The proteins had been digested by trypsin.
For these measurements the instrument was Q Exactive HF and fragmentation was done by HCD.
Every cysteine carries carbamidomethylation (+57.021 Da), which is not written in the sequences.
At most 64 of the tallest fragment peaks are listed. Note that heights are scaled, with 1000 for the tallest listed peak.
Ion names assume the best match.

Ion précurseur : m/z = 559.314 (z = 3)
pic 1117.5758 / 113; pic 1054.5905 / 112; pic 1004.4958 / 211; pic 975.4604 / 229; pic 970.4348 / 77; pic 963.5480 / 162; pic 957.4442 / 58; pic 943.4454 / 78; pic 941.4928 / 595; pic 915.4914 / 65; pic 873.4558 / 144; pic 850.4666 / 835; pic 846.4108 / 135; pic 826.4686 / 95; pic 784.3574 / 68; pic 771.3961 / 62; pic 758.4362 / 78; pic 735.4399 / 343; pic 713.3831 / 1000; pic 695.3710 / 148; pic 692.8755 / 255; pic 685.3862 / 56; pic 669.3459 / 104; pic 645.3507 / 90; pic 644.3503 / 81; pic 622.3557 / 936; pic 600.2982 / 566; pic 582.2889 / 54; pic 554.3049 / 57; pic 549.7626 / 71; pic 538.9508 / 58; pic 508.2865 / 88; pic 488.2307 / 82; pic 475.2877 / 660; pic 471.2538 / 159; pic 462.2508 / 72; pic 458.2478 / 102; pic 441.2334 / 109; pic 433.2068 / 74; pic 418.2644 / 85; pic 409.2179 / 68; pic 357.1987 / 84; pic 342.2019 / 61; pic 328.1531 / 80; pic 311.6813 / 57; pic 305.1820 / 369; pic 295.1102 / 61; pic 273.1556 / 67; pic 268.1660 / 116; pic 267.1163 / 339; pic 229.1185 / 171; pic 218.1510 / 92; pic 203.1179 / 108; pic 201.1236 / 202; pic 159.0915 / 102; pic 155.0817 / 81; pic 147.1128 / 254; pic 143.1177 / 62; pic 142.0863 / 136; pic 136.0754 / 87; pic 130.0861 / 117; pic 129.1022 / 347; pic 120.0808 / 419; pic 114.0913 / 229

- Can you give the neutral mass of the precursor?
  Computed: 1674.920 Da. Method: (m/z − 1.00728) × 3.

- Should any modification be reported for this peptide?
  No.

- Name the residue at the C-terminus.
  Lysine [K].

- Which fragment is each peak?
  713.3831,b7
622.3557,y6
850.4666,y8
475.2877,y5
941.4928,b9
600.2982,b6
120.0808,immonium F
305.1820,y3
129.1022,y1-H2O
735.4399,y7
147.1128,y1
201.1236,y2-NH3
229.1185,LD internal
963.5480,y9
471.2538,b5
695.3710,b7-H2O
130.0861,y1-NH3
441.2334,PTEL internal
669.3459,PTELLD internal
826.4686,b8
218.1510,y2
645.3507,y12-NH3++
418.2644,y4
357.1987,b7++
328.1531,PTE internal
433.2068,DLFG internal
273.1556,b3
342.2019,LLD internal
311.6813,y6++
685.3862,a7
582.2889,b6-H2O

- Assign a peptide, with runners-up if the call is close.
  1. SGKPTELLDLFGISAK, 0.99
Looks chimeric with: M(+15.99)FPGLLMDLHVYAR, charge 3, m/z 560.29; its peaks: b2 295.1102, y3 409.2179, y4 508.2865, y6 758.4362, y7 873.4558, y8 1004.4958, y9 1117.5758